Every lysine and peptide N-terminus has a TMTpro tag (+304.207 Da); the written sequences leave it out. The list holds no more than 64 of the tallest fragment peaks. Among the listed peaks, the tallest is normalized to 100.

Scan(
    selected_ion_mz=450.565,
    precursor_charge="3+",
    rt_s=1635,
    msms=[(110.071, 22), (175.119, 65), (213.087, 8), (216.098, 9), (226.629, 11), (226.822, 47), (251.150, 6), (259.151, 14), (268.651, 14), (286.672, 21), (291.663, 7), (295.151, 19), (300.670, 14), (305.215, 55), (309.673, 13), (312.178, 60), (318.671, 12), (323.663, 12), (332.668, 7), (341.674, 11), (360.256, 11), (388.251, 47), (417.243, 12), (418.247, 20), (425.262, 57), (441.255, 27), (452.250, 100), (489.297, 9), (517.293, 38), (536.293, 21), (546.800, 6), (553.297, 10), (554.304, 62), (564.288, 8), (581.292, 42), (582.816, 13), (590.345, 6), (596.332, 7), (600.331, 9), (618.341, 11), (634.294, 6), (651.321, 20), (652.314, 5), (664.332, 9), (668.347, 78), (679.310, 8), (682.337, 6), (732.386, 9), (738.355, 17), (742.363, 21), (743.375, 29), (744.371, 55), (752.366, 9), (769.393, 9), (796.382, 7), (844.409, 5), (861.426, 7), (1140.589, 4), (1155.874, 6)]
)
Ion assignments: y1+ +R at 175.119 | y2+ +H at 312.178 | y3+ +L at 425.262 | y4+ +E at 554.304 | y5+ +N at 668.347 | y6+ +T at 769.393 | b1+ +M(+15.99) at 452.250 | b2+ +E at 581.292 | b3+ +T at 682.337 | b4+ +N at 796.382 | y2-NH3+ at 295.151 | y4-H2O+ at 536.293 | y4-H2O++ at 268.651 | y5-NH3+ at 651.321 | y6-NH3+ at 752.366 | b2-CH4SO+ at 517.293 | b3-CH4SO+ at 618.341 | b3-H2O+ at 664.332 | b4-CH4SO+ at 732.386 | b5-CH4SO+ at 861.426 | a2+ at 553.297 | TN internal at 216.098 | LH internal at 251.150 | H immonium at 110.071 | intact tag at 305.215
Possible peptides: {"M(+15.99)ETNELHR": "confident, 99%"}
Monoisotopic mass: 1348.6730 Da; Backbone bonds with an ion: 7 of 7; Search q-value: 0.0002; Protein: Putative lactoylglutathione lyase (Bd0456, Q6MQL0); Protein positions: 1-8; Organism: Bdellovibrio bacteriovorus; Observed mass: 1348.673 Da

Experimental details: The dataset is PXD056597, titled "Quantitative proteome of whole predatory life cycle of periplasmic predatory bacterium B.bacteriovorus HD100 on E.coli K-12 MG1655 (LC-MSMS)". This one is from Bdellovibrio bacteriovorus HD100. The sample: strain: HD100 and K-12 MG1655; material: cell pellet; genotype: wild type; medium: Ca/HEPES buffer. Proteins were subjected to digestion with trypsin. Run on Orbitrap Fusion Lumos.